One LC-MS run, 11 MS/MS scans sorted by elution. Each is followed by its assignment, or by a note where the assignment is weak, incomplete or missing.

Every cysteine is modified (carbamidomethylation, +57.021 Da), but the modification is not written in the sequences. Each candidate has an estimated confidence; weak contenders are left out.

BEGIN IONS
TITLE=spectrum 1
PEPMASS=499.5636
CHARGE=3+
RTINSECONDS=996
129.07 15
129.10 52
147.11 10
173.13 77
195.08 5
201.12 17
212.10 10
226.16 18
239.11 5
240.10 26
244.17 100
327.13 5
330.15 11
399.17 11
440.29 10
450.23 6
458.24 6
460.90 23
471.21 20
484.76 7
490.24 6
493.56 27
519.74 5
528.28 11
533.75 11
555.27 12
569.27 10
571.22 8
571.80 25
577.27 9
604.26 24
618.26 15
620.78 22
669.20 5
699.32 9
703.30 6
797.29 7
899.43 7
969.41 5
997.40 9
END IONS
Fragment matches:
ion	m/z
y1 +K	147.11
y2 +P	244.17
y4 +PV	440.29
y8^2	490.24
y9^2 +S	533.75
y10^2 +S	577.27
y11^2 +S	620.78
y1-18	129.10
y2-18	226.16
y9-98^2	484.76
y10-98^2	528.28
y11-98^2	571.80
b2-18	239.11
b2-17	240.10
b3-17	327.13
b11-18^2	618.26
parent-18^3	493.56
Best candidate: QQSSSSRES[+79.9663]PVPK
Assignment confidence: 80%
Not ruled out: QQSSSS[+79.9663]RESPVPK (15%)

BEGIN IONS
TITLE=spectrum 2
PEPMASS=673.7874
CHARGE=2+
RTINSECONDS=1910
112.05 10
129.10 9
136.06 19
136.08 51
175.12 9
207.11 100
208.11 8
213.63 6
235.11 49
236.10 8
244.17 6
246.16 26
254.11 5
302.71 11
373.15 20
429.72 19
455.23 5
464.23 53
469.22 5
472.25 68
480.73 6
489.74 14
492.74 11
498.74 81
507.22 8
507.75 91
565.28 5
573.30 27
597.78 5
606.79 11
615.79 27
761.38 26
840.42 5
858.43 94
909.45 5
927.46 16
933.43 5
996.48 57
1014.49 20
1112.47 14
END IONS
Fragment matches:
ion	m/z
y1 +R	175.12
y2 +A	246.16
y4 +PE	472.25
y5 +T	573.30
y7 +ST	761.38
y8 +P	858.43
y8^2	429.72
y10 +SS[+79.9663]	1112.47
b2 +AY	235.11
y4-17	455.23
y8-18	840.42
y9-98	927.46
y9-98^2	464.23
y10-98	1014.49
y10-98^2	507.75
a2	207.11
imm. Y	136.08
Best candidate: AYSS[+79.9663]PSTTPEAR
Assignment confidence: 99%
Not ruled out: nothing close
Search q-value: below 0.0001 | Stretches of unproven order: A1-Y2, S3-S4, S6-T7, P9-E10

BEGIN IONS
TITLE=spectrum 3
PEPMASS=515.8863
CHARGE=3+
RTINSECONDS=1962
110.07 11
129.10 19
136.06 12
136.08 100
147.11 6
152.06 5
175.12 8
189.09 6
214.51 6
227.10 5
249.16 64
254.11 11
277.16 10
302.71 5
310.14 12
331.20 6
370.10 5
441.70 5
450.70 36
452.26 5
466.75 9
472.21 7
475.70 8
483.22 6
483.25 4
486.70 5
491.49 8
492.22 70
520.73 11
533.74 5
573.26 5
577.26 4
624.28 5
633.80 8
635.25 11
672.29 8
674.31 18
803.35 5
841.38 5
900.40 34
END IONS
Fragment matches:
ion	m/z
y1 +R	175.12
y3 +HC	472.21
y4 +T	573.26
y5 +T	674.31
y6 +E	803.35
y7 +P	900.40
y7^2	450.70
y10^2 +STT[+79.9663]	635.25
b2 +YL	277.16
y7-18^2	441.70
y8-98^2	492.22
a2	249.16
int ST	189.09
int PE	227.10
int STT[+79.9663]	370.10
imm. H	110.07
imm. Y	136.08
Best candidate: YLSTT[+79.9663]PETTHCR
Assignment confidence: 90%
Not ruled out: YLS[+79.9663]TTPETTHCR (10%)
Stretches of unproven order: Y1-L2, S3-T5, H10-C11

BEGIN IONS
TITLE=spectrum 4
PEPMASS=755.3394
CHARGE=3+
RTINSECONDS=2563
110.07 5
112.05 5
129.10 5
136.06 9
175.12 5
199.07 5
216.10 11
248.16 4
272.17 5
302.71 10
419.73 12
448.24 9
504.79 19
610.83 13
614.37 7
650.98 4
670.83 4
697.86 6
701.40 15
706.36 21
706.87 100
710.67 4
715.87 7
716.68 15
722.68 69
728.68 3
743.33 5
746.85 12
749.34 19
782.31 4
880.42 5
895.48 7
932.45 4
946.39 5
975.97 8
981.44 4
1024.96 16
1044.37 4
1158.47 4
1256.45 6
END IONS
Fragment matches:
ion	m/z
y1 +R	175.12
y2 +P	272.17
y5 +TQI	614.37
y6 +S	701.40
y7^2 +H	419.73
y8 +G	895.48
y8^2	448.24
y9^2 +L	504.79
y11^2 +PD	610.83
y15^2	880.42
y17^2 +SD	981.44
y18^2 +S	1024.96
b2 +TN	216.10
b9	1044.37
b11 +PD	1256.45
b14^2 +LGH	782.31
y17-98^2	932.45
y18-98^2	975.97
b2-17	199.07
b9-98	946.39
b11-98	1158.47
parent-98^3	722.68
parent-18^3	749.34
imm. H	110.07
Best candidate: TNSSDSERS[+79.9663]PDLGHSTQIPR
Assignment confidence: 80%
Not ruled out: TNSSDS[+79.9663]ERSPDLGHSTQIPR (15%)

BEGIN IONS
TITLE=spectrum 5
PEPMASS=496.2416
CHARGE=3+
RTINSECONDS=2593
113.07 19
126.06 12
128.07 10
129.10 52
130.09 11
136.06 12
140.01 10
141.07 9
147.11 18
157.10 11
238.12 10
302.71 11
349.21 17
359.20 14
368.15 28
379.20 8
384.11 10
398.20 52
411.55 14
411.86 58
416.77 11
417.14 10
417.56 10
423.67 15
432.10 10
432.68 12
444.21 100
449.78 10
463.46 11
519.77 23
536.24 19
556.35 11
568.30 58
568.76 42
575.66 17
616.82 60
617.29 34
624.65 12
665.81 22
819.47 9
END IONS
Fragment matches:
ion	m/z
y3 +PSR	359.20
y6^2 +LRS[+79.9663]	398.20
y9^2 +PED	568.76
y10^2 +P	617.29
y10^3	411.86
y11^2 +P	665.81
y11^3	444.21
b2 +GV	157.10
y6-98^2	349.21
y9-98^2	519.77
y10-98^2	568.30
y11-98^2	616.82
a2	129.10
int PPPED	536.24
Best candidate: GVPPPEDLRS[+79.9663]PSR
Assignment confidence: 85%
Not ruled out: anything else (15%)
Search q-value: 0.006 | Stretches of unproven order: G1-V2, P5-D7, L8-S10, P11-R13

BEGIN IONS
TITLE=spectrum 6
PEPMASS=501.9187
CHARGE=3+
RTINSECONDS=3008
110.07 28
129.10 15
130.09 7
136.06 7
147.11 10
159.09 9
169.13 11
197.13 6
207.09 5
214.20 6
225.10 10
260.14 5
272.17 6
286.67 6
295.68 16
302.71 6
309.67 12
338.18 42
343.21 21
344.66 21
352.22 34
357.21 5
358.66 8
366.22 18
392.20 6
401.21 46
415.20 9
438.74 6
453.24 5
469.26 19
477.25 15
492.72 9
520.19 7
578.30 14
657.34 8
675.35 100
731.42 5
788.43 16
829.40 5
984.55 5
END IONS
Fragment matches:
ion	m/z
y1 +K	147.11
y4 +SGW	477.25
y5 +T	578.30
y6 +P	675.35
y6^2	338.18
y7 +L	788.43
y9 +PV	984.55
b2 +HS	225.10
b4 +S[+79.9663]K	520.19
b6^2 +PV	358.66
b7 +L	829.40
b7^2	415.20
y1-18	129.10
y1-17	130.09
y6-18	657.34
b2-18	207.09
b5-98^2	260.14
b6-98^2	309.67
b7-98	731.42
b7-98^2	366.22
parent-98^3	469.26
int PV-28	169.13
int PV	197.13
imm. H	110.07
imm. W	159.09
Best candidate: HSS[+79.9663]KPVLPTSGWK
Assignment confidence: 75%
Not ruled out: HS[+79.9663]SKPVLPTSGWK (25%)

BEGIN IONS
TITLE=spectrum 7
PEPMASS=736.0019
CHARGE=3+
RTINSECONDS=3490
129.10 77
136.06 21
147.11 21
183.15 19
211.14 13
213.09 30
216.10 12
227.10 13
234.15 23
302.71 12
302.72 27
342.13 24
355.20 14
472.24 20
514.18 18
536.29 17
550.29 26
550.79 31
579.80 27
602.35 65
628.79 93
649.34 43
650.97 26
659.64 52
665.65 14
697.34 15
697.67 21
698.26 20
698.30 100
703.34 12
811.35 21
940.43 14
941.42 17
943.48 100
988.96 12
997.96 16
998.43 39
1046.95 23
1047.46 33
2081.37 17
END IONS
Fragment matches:
ion	m/z
y1 +K	147.11
y2 +S	234.15
y6	602.35
y9 +PED	943.48
y9^2	472.24
y10^2 +K	536.29
y12^2 +PE	649.34
y18^2	998.43
y19^2 +P	1046.95
y19^3	698.30
b2 +IP	211.14
y1-18	129.10
y19-98^2	997.96
b8-98	811.35
a2	183.15
parent-98^3	703.34
int PDE	342.13
int PEK	355.20
int PDEGD	514.18
y19^2 13C	1047.46
Best candidate: IPDEGDTT[+79.9663]PEKPEDPSALSK
Assignment confidence: 50%
Not ruled out: IPDEGDT[+79.9663]TPEKPEDPSALSK (35%)

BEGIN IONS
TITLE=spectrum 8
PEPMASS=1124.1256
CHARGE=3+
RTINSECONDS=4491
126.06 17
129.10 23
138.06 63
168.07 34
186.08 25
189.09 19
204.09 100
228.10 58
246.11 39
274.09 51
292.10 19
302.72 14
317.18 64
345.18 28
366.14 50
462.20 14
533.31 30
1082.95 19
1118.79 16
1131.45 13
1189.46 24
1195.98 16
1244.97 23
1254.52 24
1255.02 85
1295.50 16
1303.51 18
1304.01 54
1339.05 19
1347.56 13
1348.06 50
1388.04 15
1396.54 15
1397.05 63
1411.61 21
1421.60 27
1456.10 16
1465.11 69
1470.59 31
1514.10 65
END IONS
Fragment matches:
ion	m/z
y5	533.31
y19^2	1131.45
y22^2 +TQD	1303.51
y23^2 +W	1396.54
b2 +ST	189.09
b3 +G	246.11
b4 +V	345.18
y1-18	129.10
y22-98^2	1254.52
y23-98^2	1347.56
y23-17^2	1388.04
b3-18	228.10
a4	317.18
Best candidate: STGVSFWTQDSDENEQEQQS[+79.9663]DTEEGSNKK
Assignment confidence: 45%
Not ruled out: STGVSFWTQDSDENEQEQQSDT[+79.9663]EEGSNKK (30%); STGVSFWTQDS[+79.9663]DENEQEQQSDTEEGSNKK (5%); anything else (20%)

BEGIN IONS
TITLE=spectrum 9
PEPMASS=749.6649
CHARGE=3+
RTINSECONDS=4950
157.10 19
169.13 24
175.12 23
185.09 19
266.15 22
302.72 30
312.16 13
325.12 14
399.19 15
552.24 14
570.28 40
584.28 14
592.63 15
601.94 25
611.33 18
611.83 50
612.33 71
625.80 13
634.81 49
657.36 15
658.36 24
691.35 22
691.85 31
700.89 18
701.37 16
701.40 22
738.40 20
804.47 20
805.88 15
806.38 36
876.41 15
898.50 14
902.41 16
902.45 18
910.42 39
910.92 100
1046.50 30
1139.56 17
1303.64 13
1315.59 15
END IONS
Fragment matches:
ion	m/z
y1 +R	175.12
y7	738.40
y11	1139.56
y11^2	570.28
y12^2 +E	634.81
y13^2 +L	691.35
y15^2 +DN	805.88
b3 +[-17.0265]-QSL	312.16
b4 +S	399.19
y12-18^2	625.80
y13^2 13C	691.85
Best candidate: [-17.0265]-QSLSS[+79.9663]ADNLESDAQGHQVAAR
Assignment confidence: 60%
Not ruled out: [-17.0265]-QSLS[+79.9663]SADNLESDAQGHQVAAR (25%); anything else (15%)

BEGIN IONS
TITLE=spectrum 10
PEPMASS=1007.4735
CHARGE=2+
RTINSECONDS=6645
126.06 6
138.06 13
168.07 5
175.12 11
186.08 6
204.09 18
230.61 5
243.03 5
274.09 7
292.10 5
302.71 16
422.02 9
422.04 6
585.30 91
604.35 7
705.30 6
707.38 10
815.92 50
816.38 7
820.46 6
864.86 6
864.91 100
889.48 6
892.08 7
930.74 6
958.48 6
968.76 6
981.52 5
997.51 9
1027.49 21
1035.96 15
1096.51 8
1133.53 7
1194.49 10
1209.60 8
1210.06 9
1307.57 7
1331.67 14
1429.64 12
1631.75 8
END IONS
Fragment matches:
ion	m/z
y1 +R	175.12
y5	585.30
y9	1027.49
y10 +S[+79.9663]	1194.49
y11 +L	1307.57
y14 +PQV	1631.75
y14^2	816.38
y15^2 +P	864.91
b7	707.38
b8 +L	820.46
b13	1429.64
y10-98	1096.51
y11-98	1209.60
y15-98^2	815.92
b9-98	889.48
b13-98	1331.67
parent-98^2	958.48
Best candidate: GIDPPQVLS[+79.9663]PDMVPPSER
Assignment confidence: 90%
Not ruled out: nothing close
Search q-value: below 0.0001 | Stretches of unproven order: G1-D3, P5-V7, P10-V13, P14-E17

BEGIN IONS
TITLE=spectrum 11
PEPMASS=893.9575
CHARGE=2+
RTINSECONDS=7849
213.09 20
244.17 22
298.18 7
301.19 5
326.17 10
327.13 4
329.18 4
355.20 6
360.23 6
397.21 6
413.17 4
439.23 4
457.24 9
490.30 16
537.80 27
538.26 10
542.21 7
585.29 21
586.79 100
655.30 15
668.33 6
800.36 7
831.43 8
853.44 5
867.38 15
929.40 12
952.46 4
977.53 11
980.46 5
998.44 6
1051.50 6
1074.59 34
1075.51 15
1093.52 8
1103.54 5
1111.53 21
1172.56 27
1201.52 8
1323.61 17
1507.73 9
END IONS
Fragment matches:
ion	m/z
y3 +YSK	397.21
y10	1201.52
b3 +LFV	360.23
y8-98^2	439.23
y10-98	1103.54
Best candidate: LFVLLPEQS[+79.9663]PVSYSK
Assignment confidence: 70%
Not ruled out: LFVLLPEQSPVS[+79.9663]YSK (20%); anything else (10%)

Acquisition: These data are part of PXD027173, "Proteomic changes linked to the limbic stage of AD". The sample was taken from Homo sapiens. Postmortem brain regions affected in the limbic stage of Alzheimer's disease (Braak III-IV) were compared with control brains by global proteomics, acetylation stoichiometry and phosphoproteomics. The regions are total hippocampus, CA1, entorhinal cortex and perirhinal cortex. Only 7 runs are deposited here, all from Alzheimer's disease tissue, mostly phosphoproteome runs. Cryostat sections lysed in SDS/DTT, alkylated, ethanol precipitated; lysines chemically acetylated with NAS-d3 for global/acetylome, or Fe(III)-IMAC phosphopeptide enrichment; tryptic digestion; nanoLC C18 on Q Exactive HF-X, top20 or top15 DDA. Sample details: material: brain tissue, perirhinal cortex; clinical group: Alzheimer's disease (Braak stage III-IV); extract: Fe(III)-IMAC phosphopeptide enrichment. Digestion: trypsin. Frag. method: HCD.